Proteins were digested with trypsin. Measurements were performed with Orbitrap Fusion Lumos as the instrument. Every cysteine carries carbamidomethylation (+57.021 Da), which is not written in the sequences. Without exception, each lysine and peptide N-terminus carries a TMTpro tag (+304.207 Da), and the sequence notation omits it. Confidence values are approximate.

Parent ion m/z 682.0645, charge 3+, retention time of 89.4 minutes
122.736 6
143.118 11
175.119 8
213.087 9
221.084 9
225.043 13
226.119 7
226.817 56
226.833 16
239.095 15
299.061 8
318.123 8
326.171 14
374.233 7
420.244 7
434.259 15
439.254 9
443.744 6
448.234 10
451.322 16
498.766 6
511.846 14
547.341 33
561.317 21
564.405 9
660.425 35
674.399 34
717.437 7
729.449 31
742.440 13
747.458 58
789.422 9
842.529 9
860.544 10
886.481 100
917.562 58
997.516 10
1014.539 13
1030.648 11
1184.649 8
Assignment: ELLSIGIQPDILICR - 99%
Calculated monoisotopic mass: 2043.1723 Da
Precursor error: -0.3 ppm
Matched intensity: 72%
Bond coverage: 13 of 14
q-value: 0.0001
Interpreted peaks: {"y7+": 886.48, "b6+": 917.56, "b4+": 747.46, "b3+": 660.43, "y5+": 674.40, "b2+": 547.34, "b4-H2O+": 729.45, "y4+": 561.32, "b1+": 434.26, "int(PDI)": 326.17, "y8+": 1014.54, "b7+": 1030.65, "y3+": 448.23, "y8-NH3+": 997.52, "b5+": 860.54, "y6+": 789.42, "int(PD)": 213.09, "int(PDIL)": 439.25, "b5-H2O+": 842.53, "y2-NH3+": 318.12, "y10+": 1184.65, "y1+": 175.12, "int(QP)": 226.12, "y7++": 443.74, "y8-H2O++": 498.77}